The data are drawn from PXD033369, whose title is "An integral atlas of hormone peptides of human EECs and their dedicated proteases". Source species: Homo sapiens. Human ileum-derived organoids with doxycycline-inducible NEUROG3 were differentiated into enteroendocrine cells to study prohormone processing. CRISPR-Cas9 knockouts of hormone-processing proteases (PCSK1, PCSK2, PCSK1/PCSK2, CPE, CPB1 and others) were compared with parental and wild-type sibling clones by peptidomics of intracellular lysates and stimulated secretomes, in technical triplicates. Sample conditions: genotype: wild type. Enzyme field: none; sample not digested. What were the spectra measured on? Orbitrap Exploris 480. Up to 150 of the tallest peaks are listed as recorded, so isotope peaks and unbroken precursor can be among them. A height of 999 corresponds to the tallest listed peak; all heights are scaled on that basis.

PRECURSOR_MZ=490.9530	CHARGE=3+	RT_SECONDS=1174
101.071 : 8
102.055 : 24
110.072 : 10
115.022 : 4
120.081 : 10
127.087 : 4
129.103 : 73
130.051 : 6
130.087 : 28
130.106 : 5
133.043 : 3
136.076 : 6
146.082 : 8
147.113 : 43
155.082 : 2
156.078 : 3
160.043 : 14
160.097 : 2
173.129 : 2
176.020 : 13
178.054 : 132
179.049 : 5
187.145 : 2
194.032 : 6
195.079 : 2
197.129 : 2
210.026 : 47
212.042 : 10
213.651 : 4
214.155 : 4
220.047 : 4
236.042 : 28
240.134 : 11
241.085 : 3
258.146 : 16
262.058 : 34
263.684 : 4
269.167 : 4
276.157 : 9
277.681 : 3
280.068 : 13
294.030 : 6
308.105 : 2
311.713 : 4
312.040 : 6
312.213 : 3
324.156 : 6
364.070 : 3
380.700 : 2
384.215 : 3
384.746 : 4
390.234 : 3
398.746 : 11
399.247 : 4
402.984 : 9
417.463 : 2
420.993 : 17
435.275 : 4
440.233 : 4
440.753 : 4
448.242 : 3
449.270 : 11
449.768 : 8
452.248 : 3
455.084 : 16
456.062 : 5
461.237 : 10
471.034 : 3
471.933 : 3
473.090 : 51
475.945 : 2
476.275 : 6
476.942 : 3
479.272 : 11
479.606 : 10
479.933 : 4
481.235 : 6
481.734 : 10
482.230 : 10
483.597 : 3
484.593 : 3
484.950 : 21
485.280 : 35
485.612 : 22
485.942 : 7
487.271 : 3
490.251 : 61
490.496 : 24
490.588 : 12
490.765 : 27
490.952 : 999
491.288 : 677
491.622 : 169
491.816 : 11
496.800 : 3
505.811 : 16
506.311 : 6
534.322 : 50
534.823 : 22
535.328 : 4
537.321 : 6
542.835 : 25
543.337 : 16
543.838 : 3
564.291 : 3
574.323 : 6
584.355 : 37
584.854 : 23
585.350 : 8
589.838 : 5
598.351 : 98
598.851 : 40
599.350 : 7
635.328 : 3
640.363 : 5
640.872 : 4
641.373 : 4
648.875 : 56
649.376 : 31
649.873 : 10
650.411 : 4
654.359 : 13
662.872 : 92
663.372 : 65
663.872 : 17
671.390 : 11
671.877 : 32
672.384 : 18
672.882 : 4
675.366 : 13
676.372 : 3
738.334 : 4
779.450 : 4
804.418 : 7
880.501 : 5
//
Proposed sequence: LRRQLETLGQEK [almost certain, 99%]
Monoisotopic mass: 1469.8314 Da | Error: +3.9 ppm | Share of listed intensity explained: 72% | Species: Homo sapiens
Matched peaks: 490.952 is precursor(3+), 491.288 is precursor(3+) M+1, 491.622 is precursor(3+) M+2, 598.351 is b(10)(2+), 662.872 is b(11)(2+), 129.103 is y(1)-18, 663.372 is b(11)(2+) M+1, 534.322 is b(9)(2+), 147.113 is y(1), 598.851 is b(10)(2+) M+1, 485.280 is precursor-17(3+), 130.087 is y(1)-17, 102.055 is imm(E), 534.823 is b(9)(2+) M+1, 485.612 is precursor-17(3+) M+1, 484.950 is precursor-18(3+), 663.872 is b(11)(2+) M+2, 505.811 is b(8)(2+), 258.146 is y(2)-18, 675.366 is y(6), 654.359 is b(11)-17(2+), 449.270 is b(7)(2+), 398.746 is b(6)(2+), 461.237 is y(4), 276.157 is y(2), 101.071 is imm(Q), 449.768 is b(7)(2+) M+1, 485.942 is precursor-17(3+) M+2, 599.350 is b(10)(2+) M+2, 804.418 is y(7), 506.311 is b(8)(2+) M+1, 574.323 is y(5), 589.838 is b(10)-17(2+), 130.106 is y(1)-18 M+1, 880.501 is b(7)-17, 399.247 is b(6)(2+) M+1, 650.411 is b(5)-17, 440.753 is b(7)-17(2+), 213.651 is b(3)(2+), 269.167 is b(4)-17(2+), 127.087 is b(2)-17(2+), 535.328 is b(9)(2+) M+2, 779.450 is b(6)-17, 676.372 is y(6) M+1, 277.681 is b(4)(2+), 390.234 is b(6)-17(2+)